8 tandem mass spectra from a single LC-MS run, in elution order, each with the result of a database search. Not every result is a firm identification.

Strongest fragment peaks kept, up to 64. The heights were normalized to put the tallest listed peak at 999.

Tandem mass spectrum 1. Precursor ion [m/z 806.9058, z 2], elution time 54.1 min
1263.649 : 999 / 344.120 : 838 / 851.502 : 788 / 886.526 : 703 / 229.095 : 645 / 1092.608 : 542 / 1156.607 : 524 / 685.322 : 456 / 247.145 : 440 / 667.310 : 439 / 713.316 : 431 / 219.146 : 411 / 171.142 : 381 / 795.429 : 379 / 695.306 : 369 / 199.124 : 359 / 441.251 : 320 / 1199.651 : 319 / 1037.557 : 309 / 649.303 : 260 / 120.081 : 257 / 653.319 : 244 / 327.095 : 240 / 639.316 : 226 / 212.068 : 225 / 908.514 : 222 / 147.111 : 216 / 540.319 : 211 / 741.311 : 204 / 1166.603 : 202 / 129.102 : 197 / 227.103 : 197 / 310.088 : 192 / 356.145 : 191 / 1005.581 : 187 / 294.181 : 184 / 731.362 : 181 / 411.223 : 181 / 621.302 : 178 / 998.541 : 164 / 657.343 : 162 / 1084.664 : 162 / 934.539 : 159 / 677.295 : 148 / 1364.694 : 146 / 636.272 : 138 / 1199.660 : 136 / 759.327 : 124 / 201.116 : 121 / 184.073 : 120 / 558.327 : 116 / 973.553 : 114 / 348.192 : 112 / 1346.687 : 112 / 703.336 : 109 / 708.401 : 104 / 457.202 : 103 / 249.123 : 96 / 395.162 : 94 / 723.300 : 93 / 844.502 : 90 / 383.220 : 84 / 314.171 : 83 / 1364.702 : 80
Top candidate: none found

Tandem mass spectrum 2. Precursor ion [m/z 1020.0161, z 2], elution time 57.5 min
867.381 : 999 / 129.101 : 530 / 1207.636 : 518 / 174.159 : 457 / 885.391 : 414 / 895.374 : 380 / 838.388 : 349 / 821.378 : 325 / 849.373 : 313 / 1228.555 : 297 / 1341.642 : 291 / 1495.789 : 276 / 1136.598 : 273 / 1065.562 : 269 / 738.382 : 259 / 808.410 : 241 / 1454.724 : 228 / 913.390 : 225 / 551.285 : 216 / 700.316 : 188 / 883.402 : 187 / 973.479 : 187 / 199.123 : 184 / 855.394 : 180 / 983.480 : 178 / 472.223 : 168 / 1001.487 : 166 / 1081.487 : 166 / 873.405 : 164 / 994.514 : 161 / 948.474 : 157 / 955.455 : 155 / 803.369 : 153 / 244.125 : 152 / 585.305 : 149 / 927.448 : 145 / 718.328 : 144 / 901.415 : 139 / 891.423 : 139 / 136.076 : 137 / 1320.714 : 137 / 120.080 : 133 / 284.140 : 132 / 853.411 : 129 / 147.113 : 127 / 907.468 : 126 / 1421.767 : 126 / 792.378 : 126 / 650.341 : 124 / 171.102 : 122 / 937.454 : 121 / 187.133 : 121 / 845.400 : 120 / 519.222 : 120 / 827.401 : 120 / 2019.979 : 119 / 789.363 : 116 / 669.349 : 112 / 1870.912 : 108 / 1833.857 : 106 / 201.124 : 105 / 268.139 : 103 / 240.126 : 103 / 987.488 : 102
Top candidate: IPM(ox)NILLFNNN(deam)GYTIER
ID confidence: fair
Competing matches: IP(ox)MNILLFNNN(deam)GYTIER (speculative)
The fragments leave the site open.
Matched peaks (top candidate): 120.080 -> imm(F) | 136.076 -> imm(Y) | 472.223 -> b4+ | 585.305 -> b5+ | 738.382 -> y6+ | 853.411 -> y7+ | 1081.487 -> y9+ | 1228.555 -> y10+ | 1341.642 -> y11+ | 1454.724 -> y12+
Probable second peptide in the scan: PTSTTETIAAASVSAVFEQK, charge 2, m/z 1019.52; its peaks: 147.113 -> y1+ | 551.285 -> y4+ | 718.328 -> b7+ | 973.479 -> b10+ | 994.514 -> y9+ | 1065.562 -> y10+ | 1136.598 -> y11+ | 1207.636 -> y12+ | 1320.714 -> y13+ | 1421.767 -> y14+

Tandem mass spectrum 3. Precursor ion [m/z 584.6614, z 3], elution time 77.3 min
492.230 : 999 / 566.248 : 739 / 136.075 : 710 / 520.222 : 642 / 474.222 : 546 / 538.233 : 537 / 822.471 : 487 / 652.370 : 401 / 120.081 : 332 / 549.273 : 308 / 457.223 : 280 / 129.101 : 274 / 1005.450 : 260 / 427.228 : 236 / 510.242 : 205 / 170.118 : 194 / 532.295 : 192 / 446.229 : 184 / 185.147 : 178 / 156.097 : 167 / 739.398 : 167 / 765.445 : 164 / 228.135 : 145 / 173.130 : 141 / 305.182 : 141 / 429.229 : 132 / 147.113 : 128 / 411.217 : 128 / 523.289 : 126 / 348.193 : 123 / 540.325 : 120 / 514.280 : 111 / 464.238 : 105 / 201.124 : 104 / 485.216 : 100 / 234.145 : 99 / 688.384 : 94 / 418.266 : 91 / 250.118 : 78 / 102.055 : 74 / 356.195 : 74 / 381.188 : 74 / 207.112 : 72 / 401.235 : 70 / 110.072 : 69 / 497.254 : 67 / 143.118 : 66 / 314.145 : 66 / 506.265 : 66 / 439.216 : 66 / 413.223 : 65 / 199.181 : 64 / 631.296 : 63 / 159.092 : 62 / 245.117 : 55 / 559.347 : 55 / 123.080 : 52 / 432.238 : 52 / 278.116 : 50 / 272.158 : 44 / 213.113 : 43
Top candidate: LNQALINYGLSFLASK
ID confidence: firm
Mods: none
Theoretical neutral mass: 1750.9618 Da
Cleavages seen: 10 of 15
Order not fixed by the main ion series: L1-N2, L5-Y8, S11-F12
Matched peaks: 120.081 -> imm(F) | 129.101 -> y1-H2O+ | 136.075 -> imm(Y) | 147.113 -> y1+ | 201.124 -> y4-NH3++ | 228.135 -> b2+ | 234.145 -> y2+ | 272.158 -> int(LAS) | 305.182 -> y3+ | 314.145 -> int(NQA) | 348.193 -> int(LSF) | 356.195 -> b3+ | 401.235 -> y4-NH3+ | 418.266 -> y4+ | 427.228 -> b4+ | 523.289 -> b5-NH3+ | 652.370 -> y6+ | 765.445 -> y7+ | 822.471 -> y8+

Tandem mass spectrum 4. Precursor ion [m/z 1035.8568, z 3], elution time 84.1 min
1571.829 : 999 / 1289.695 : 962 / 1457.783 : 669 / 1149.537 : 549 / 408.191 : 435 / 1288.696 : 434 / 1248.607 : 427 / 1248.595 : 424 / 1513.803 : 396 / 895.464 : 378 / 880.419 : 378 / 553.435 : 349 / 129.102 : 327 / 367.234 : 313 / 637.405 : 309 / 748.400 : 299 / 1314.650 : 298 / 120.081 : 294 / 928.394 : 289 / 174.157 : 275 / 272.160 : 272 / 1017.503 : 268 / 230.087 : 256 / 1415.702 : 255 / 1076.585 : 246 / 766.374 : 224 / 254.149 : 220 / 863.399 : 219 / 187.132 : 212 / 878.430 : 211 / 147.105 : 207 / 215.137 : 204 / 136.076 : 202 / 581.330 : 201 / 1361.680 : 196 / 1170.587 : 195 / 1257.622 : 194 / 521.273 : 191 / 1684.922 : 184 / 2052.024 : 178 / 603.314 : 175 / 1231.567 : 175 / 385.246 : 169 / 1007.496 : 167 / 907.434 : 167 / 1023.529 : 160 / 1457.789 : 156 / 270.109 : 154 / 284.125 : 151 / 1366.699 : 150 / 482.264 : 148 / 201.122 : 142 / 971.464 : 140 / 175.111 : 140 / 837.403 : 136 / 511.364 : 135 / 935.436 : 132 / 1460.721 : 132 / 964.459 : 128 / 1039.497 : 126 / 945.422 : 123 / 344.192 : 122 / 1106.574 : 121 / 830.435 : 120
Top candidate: IVENFYNPGDVLVVETGSFQFNLINM(ox)K as its M+2 isotope
ID confidence: firm
Mods: oxidation on M26
Theoretical neutral mass: 3102.5372 Da
Cleavages seen: 16 of 26
Order not fixed by the main ion series: I1-F5, P8-D10, V14-E15, N22-L23, N25-K27
Matched peaks: 120.081 -> imm(F) | 129.102 -> y1-H2O+ | 136.076 -> imm(Y) | 270.109 -> int(PGD) | 344.192 -> y3-CH4SO+ | 408.191 -> y3+ | 482.264 -> int(PGDVL) | 521.273 -> y4+ | 581.330 -> int(PGDVLV) | 603.314 -> b5+ | 748.400 -> y6+ | 766.374 -> b6+ | 863.399 -> b7-NH3+ | 878.430 -> y7-NH3+ | 880.419 -> b7+ | 895.464 -> y7+ | 1023.529 -> y8+ | 1149.537 -> b10+ | 1170.587 -> y9+ | 1231.567 -> b11-NH3+ | 1248.595 -> b11+ | 1257.622 -> y10+ | 1314.650 -> y11+ | 1361.680 -> b12+ | 1415.702 -> y12+ | 1460.721 -> b13+ | 2052.024 -> y18-H2O+

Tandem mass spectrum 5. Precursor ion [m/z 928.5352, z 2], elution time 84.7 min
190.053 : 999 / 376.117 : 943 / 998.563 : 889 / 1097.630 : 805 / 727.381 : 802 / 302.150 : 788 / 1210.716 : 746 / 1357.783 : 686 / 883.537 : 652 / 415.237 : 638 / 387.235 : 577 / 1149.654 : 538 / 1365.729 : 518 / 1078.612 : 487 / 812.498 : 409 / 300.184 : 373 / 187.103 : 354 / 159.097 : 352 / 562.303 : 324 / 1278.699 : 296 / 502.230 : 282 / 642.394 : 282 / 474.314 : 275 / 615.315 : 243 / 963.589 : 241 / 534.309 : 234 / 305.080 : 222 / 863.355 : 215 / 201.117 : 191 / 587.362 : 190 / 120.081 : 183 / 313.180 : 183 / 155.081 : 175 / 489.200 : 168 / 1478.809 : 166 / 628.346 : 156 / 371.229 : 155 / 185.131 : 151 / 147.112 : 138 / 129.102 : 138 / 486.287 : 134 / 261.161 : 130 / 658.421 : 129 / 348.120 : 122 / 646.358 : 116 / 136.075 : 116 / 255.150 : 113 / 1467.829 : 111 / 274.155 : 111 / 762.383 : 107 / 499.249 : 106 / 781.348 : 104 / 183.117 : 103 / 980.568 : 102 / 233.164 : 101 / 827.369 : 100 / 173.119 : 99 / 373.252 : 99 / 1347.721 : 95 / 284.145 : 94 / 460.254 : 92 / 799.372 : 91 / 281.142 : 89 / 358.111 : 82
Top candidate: SVLAQFLVDAGIRPVSIA
ID confidence: firm
Mods: none
Theoretical neutral mass: 1855.0567 Da
Cleavages seen: 10 of 17
Order not fixed by the main ion series: S1-A4, G11-I12, V15-A18
Matched peaks: 120.081 -> imm(F) | 371.229 -> b4+ | 460.254 -> int(LAQF) | 486.287 -> y5+ | 628.346 -> b6-H2O+ | 642.394 -> y6+ | 646.358 -> b6+ | 812.498 -> y8+ | 883.537 -> y9+ | 998.563 -> y10+ | 1097.630 -> y11+ | 1210.716 -> y12+ | 1357.783 -> y13+ | 1467.829 -> b14+

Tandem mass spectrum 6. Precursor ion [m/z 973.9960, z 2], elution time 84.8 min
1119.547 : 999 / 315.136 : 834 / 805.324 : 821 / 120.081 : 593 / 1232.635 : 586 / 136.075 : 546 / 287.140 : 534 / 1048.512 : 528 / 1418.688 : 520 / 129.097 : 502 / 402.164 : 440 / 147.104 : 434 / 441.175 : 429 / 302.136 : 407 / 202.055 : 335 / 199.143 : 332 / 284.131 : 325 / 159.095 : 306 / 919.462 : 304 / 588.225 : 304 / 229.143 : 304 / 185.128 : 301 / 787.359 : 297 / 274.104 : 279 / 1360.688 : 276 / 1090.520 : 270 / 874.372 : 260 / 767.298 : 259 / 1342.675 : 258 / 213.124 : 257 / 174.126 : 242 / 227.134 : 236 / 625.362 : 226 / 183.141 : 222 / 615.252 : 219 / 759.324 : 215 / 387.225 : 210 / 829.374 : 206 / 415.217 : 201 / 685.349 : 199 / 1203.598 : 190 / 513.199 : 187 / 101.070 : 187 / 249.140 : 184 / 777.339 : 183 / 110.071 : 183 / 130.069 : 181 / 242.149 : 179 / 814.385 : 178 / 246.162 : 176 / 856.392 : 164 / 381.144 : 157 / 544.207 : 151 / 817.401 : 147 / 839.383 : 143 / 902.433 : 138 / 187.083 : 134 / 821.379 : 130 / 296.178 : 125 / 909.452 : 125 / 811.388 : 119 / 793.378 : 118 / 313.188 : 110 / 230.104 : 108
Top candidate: VSDLISQIEFEYLDFK as its M+1 isotope
ID confidence: fair
Matched peaks: 101.070 -> imm(Q) | 120.081 -> imm(F) | 136.075 -> imm(Y) | 302.136 -> b3+ | 387.225 -> a4+ | 415.217 -> b4+ | 685.349 -> y5+ | 814.385 -> y6+ | 1090.520 -> y8+ | 1203.598 -> y9+ | 1418.688 -> y11+

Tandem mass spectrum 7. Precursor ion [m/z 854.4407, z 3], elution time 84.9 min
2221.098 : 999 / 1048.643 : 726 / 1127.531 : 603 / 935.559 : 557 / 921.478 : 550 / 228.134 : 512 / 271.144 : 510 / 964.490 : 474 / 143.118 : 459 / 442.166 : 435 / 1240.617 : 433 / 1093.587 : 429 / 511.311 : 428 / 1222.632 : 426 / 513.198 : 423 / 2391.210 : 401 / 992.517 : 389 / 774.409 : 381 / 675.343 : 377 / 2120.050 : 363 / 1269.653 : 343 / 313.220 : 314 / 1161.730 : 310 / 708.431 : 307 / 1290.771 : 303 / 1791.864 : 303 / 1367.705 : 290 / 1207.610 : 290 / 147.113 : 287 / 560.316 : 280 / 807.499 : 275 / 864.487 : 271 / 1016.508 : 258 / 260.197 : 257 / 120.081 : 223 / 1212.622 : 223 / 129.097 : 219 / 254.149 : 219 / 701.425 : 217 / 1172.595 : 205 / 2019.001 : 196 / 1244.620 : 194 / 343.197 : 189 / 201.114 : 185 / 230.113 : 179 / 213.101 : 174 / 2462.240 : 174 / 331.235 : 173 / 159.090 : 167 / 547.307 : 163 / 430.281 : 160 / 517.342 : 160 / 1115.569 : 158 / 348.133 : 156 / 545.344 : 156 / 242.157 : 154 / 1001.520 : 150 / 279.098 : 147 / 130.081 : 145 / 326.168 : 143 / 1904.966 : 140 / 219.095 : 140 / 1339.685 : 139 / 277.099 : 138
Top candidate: VAGITTNIGDYLVEGATYEAAVALK plus a sodium ion in place of a proton (+21.982 Da), site not determined
ID confidence: good
Matched peaks: 143.118 -> a2+ | 147.113 -> y1+ | 228.134 -> b3+ | 230.113 -> int(GAT) | 260.197 -> y2+ | 331.235 -> y3+ | 343.197 -> int(AGIT) | 701.425 -> y7+ | 864.487 -> y8+ | 1093.587 -> y11+ | 1127.531 -> b11+ | 1212.622 -> a12+ | 1222.632 -> y12+ | 1240.617 -> b12+ | 1339.685 -> b13+ | 1791.864 -> y17+ | 1904.966 -> y18+ | 2019.001 -> y19+ | 2120.050 -> y20+ | 2221.098 -> y21+ | 2391.210 -> y23+ | 2462.240 -> y24+

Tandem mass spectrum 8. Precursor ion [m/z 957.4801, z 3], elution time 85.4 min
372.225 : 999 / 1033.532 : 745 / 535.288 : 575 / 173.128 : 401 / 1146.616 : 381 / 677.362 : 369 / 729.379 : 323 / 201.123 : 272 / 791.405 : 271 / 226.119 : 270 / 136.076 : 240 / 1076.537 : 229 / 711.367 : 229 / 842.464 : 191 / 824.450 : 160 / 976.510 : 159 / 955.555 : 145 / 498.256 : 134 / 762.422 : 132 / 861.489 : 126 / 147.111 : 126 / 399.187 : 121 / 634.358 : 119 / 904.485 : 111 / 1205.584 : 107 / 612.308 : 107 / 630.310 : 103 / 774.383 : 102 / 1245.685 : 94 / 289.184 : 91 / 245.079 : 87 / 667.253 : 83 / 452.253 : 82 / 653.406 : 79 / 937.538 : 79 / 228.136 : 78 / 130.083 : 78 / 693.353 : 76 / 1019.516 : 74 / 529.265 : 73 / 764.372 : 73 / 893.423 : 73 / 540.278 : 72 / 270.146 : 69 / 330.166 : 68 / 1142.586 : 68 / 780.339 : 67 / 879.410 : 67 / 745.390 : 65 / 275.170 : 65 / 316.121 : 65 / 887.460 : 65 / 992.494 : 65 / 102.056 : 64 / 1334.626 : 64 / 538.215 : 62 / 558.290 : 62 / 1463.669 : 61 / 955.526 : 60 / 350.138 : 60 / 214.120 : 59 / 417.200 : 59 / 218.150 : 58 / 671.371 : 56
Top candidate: SLSAQALSFVSSLIEEEGDINPQYAAK as its M+3 isotope
ID confidence: firm
Mods: none
Theoretical neutral mass: 2866.4236 Da
Cleavages seen: 15 of 26
Order not fixed by the main ion series: S1-L2, S3-A6, S8-I14, P22-Q23
Matched peaks: 102.056 -> imm(E) | 136.076 -> imm(Y) | 147.111 -> y1+ | 173.128 -> a2+ | 201.123 -> b2+ | 218.150 -> y2+ | 270.146 -> b3-H2O+ | 289.184 -> y3+ | 452.253 -> y4+ | 540.278 -> b6-H2O+ | 558.290 -> b6+ | 671.371 -> b7+ | 677.362 -> y6+ | 774.383 -> y7-NH3+ | 791.405 -> y7+ | 887.460 -> b9-H2O+ | 904.485 -> y8+ | 1019.516 -> y9+ | 1076.537 -> y10+ | 1205.584 -> y11+ | 1334.626 -> y12+ | 1463.669 -> y13+

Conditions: Proteolytic enzyme: trypsin.